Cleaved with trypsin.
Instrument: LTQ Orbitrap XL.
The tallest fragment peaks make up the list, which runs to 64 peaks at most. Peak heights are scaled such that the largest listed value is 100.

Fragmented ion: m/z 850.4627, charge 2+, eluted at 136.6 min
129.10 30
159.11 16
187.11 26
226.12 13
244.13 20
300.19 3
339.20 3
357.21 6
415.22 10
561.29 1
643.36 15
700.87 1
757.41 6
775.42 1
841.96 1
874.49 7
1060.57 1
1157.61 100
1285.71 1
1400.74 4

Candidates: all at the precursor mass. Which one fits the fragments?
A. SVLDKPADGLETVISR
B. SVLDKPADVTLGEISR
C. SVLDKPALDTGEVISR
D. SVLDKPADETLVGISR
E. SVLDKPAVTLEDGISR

B, which is SVLDKPADVTLGEISR. Matched b and y ions: 11 for A, 13 for B, 10 for C, 11 for D and 10 for E.

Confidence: 0.99
Fragment annotation: 1157.61 y11 | 187.11 b2 | 244.13 int(DK) | 159.11 a2 | 643.36 y12^2+ | 415.22 b4 | 874.49 y8 | 357.21 int(LDK) | 757.41 y14^2+ | 1400.74 y13 | 300.19 b3 | 775.42 y7 | 841.96 p-NH3^2+ | 1060.57 y10 | 561.29 y5 | 1285.71 y12 | 700.87 y13^2+